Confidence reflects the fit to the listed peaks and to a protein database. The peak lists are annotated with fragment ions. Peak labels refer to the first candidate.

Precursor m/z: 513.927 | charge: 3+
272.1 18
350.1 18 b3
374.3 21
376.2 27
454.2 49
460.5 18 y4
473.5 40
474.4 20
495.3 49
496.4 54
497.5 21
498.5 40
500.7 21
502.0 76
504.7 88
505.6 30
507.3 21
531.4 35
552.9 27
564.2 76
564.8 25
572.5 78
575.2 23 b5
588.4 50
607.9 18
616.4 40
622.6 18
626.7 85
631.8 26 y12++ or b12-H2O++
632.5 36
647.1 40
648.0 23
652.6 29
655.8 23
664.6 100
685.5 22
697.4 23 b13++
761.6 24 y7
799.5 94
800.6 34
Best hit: YDAPQGFDSVSLLK (90%)
Modifications: none; Chemical formula: C70H106N16O23; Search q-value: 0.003; Neutral mass: 1538.759 Da; Order not shown by the fragments: Y1-A3, P4-Q5, G6-F7, D8-V10, S11-L13

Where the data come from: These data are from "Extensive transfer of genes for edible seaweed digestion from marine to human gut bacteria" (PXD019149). In terms of species, the sample is from Bacteroides thetaiotaomicron. The protease here was trypsin. Acquisition details: instrument LTQ Orbitrap Classic, fragmentation CID. Fragment masses are of low resolution, good to about 0.5 m/z.